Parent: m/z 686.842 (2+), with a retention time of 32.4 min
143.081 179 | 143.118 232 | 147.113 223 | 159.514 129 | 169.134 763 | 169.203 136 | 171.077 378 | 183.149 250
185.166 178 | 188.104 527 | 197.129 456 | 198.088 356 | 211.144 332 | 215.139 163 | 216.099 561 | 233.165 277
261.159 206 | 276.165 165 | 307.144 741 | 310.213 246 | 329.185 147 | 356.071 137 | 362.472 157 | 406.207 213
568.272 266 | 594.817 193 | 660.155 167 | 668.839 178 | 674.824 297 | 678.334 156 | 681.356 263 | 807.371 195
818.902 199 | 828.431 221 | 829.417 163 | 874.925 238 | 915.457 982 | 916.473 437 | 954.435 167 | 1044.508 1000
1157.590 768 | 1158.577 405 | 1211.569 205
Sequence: NTLESFIYETR (confident)
PTMs: none; Theoretical neutral mass: 1371.6670 Da; Backbone bonds with an ion: 7 of 10; Stretches of unproven order: N1-T2, Y8-E9, T10-R11
Annotation: y2 (276.17); y4 (568.27); y5 (681.36); y6 (828.43); y7 (915.46); y8 (1044.51); y9 (1157.59); b2 (216.10); b3 (329.19); y6-17(2+) (406.21); b2-18 (198.09); a2 (188.10); prec-17(2+) (678.33); internal TL-18 (197.13); internal TL (215.14); internal FI-28 (233.17); internal FI (261.16)
Probably mixed in: LPVLVTSHGSIFESNAVC[+57.0215]K (3+), giving y1 (147.11); b2 (211.14); y2 (307.14); b3 (310.21); y7 (807.37); y8 (954.44); y11 (1211.57)

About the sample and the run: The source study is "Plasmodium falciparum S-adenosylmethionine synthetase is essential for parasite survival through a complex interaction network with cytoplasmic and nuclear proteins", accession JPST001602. Conditions of this sample: organism: Plasmodium falciparum; strain: NF54; extract: streptavidin pull-down of biotinylated proteins; method: nanoLC-MS/MS Orbitrap Exploris 480 DDA positive mode. Digestion was done with trypsin. Peptides were fragmented with HCD.